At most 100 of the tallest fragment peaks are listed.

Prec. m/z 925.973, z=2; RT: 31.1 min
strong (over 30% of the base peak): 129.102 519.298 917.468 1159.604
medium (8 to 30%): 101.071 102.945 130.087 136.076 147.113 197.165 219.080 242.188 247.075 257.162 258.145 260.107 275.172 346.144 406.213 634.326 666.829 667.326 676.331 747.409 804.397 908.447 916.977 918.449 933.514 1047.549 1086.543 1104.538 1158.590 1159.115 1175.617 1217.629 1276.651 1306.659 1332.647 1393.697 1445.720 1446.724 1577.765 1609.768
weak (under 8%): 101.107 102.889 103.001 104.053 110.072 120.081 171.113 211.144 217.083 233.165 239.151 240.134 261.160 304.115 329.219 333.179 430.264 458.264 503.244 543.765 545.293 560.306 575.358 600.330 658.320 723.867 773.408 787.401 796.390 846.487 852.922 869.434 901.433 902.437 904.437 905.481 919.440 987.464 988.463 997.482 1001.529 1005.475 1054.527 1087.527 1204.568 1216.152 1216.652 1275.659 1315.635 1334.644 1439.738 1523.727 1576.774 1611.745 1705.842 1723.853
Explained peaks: 147.11 = y1+; 275.17 = y2+; 406.21 = y3+; 519.30 = y4+; 634.33 = y5+; 747.41 = y6+; 846.49 = y7+; 933.51 = y8+; 1047.55 = y9+; 1175.62 = y10+; 1306.66 = y11+; 1393.70 = y12+; 1609.77 = y14+; 242.19 = b2+; 329.22 = b3+; 458.26 = b4+; 545.29 = b5+; 676.33 = b6+; 804.40 = b7+; 918.45 = b8+; 1005.48 = b9+; 503.24 = b9++; 1104.54 = b10+; 1217.63 = b11+; 1332.65 = b12+; 666.83 = b12++; 1445.72 = b13+; 1576.77 = b14+; 852.92 = b15++; 129.10 = y1-H2O+; 130.09 = y1-NH3+; 257.16 = y2-H2O+; 258.15 = y2-NH3+; 1158.59 = y10-NH3+; 796.39 = y14-H2O++; 1705.84 = y15-NH3+; 658.32 = b6-H2O+; 987.46 = b9-H2O+; 1086.54 = b10-H2O+; 1087.53 = b10-NH3+; 543.77 = b10-H2O++; 1315.64 = b12-NH3+; 101.11 = a1+; 430.26 = a4+; 916.98 = precursor-H2O++; 917.47 = precursor-NH3++; 217.08 = int SE; 219.08 = int SM; 260.11 = int MQ; 304.12 = int SES; 101.07 = immonium Q; 104.05 = immonium M; 667.33 = b12++ 13C; 1446.72 = b13+ 13C; 1577.77 = b14+ 13C
Match: KISESMQNSVLDLMQK - 0.99
Monoisotopic mass: 1849.9278 Da | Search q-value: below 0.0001 | Species: Methanococcus maripaludis | Neutral mass: 1849.931 Da

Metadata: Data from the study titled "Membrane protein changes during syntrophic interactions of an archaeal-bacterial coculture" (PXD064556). Species in the dataset: Nitratidesulfovibrio vulgaris str. Hildenborough and Methanococcus maripaludis S2. Sample conditions: treatment: monoculture; material: whole cells; medium: CCMA medium, anaerobic, 37 °C; time: stationary phase. The sample was digested using trypsin. Acquired on Orbitrap Exploris 480 with HCD.